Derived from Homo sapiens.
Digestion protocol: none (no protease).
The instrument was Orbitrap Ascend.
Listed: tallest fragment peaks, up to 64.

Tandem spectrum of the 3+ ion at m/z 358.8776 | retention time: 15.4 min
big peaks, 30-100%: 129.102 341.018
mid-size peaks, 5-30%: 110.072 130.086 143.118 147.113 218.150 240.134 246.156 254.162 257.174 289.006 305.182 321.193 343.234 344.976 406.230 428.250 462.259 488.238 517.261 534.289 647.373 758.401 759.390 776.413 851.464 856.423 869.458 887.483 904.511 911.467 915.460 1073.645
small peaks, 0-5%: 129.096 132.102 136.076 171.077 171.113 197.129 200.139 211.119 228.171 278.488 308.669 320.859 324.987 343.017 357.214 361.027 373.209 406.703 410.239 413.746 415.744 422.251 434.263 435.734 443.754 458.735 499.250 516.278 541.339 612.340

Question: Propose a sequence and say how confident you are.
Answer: AVKEIQTSAK 0.99

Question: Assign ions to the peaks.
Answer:
| m/z | ion |
|---|---|
| 129.102 | y1-H2O |
| 130.086 | y1-NH3 |
| 143.118 | a2 |
| 147.113 | y1 |
| 171.113 | b2 |
| 200.139 | y2-H2O |
| 218.150 | y2 |
| 305.182 | y3 |
| 357.214 | int. VKE |
| 406.230 | y4 |
| 410.239 | b4-H2O |
| 428.250 | b4 |
| 443.754 | y8-H2O^2 |
| 516.278 | y5-H2O |
| 517.261 | y5-NH3 |
| 534.289 | y5 |
| 541.339 | b5 |
| 647.373 | y6 |
| 758.401 | y7-H2O |
| 759.390 | y7-NH3 |
| 776.413 | y7 |
| 887.483 | y8-NH3 |
| 904.511 | y8 |